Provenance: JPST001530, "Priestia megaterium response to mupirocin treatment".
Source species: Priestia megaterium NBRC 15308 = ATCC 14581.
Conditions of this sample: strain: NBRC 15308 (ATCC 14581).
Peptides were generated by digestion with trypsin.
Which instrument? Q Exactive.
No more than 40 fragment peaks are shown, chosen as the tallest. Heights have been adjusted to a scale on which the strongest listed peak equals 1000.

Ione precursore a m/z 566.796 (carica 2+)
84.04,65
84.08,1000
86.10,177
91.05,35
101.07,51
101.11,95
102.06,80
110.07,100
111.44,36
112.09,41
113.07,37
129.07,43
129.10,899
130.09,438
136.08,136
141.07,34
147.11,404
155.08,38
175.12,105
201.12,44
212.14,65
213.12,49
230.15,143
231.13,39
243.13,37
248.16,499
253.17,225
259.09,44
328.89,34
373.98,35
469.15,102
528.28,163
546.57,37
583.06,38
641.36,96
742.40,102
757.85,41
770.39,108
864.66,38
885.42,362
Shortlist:
1) LREELEDTK 0.99
Chemical formula: C47H81N13O19
Intensity explained: 82%
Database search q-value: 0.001
From protein: Negative regulator of genetic competence ClpC/MecB (clpC, A0A0B6AUG9)
Protein positions: 450-458
Observed mass: 1131.577 Da
Order not fixed by the main ion series: L1-E4
Marked peaks: 147.11 = y1, 248.16 = y2, 528.28 = b4, 641.36 = b5, 770.39 = b6, 885.42 = b7, 129.10 = y1-H2O, 130.09 = y1-NH3, 230.15 = y2-H2O, 231.13 = y2-NH3, 253.17 = b2-NH3, 742.40 = a6, 243.13 = internal EL, 259.09 = internal EE, 84.04 = imm. E-H2O, 84.08 = imm. K-NH3, 86.10 = imm. L/I, 101.11 = imm. K, 102.06 = imm. E, 112.09 = imm. R-NH3